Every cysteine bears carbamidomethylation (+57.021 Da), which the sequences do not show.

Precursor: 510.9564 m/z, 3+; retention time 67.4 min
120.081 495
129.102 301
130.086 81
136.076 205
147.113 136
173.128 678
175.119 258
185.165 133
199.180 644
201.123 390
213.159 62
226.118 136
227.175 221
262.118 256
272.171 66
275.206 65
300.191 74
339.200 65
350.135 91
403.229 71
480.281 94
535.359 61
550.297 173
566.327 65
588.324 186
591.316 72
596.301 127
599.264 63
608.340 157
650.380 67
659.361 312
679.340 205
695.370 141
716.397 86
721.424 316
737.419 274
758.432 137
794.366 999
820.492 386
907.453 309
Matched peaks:
147.113 → y1 +K
275.206 → y2 +K
535.359 → y4 +FL
650.380 → y5 +D
737.419 → y6 +S
716.397 → y12 2+
566.327 → b5
695.370 → b6 +E
129.102 → y1-H2O
130.086 → y1-NH3
659.361 → y11-NH3 2+
339.200 → internal-PQL
350.135 → internal-SDF
596.301 → internal-PQLQE
120.081 → imm. F
Proposed sequence: VPQLQEVSDFLKK
Confidence: 99%
Molecular formula: C70H115N17O21 | Precursor error: +1.3 ppm | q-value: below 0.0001 | Order not shown by the fragments: P2-Q5, F10-L11
Probable co-eluting peptide: SLVIQFSVK (2+), giving b2 201.123, b3 300.191, y4 480.281, y5 608.340, y6 721.424, y7 820.492

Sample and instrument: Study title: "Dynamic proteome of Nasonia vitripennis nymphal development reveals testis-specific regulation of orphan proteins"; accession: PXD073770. The biological source of the sample is Nasonia vitripennis. Enzyme used for proteolysis: trypsin. The instrument was Q Exactive HF.